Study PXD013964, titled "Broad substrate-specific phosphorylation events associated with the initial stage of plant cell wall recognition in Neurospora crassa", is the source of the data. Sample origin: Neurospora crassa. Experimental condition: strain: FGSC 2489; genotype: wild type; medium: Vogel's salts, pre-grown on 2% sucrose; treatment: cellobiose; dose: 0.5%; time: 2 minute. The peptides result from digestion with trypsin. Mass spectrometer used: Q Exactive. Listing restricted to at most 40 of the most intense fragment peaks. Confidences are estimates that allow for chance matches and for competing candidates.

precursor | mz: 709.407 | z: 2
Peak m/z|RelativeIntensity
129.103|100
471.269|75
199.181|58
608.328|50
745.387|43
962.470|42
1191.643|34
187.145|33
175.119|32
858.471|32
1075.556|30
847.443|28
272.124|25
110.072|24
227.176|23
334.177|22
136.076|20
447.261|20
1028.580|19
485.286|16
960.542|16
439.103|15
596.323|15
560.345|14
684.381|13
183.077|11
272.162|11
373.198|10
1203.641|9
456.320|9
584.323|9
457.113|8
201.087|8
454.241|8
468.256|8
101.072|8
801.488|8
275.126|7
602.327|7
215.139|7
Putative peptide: IIYGILHHPAQR (0.99)
Modified residues: none
Intensity explained: 55%
Bonds covered: 8 of 11
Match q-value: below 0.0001
Source protein: NIMA-interacting protein TinC (NCU03125, Q7SFX0)
Residues: 507-518
Taxon: Neurospora crassa
Residues whose order the peaks leave open: P9-Q11
Ion assignments: 471.27 [y4]; 199.18 [a2]; 608.33 [y5]; 745.39 [y6]; 1191.64 [y10]; 175.12 [y1]; 858.47 [y7]; 110.07 [immonium H]; 227.18 [b2]; 334.18 [int. IYG]; 136.08 [immonium Y]; 447.26 [b4]; 1028.58 [y9]; 596.32 [y10^2]; 560.35 [b5]; 373.20 [y6^2]; 454.24 [y4-17]; 101.07 [immonium Q]; 275.13 [int. HH]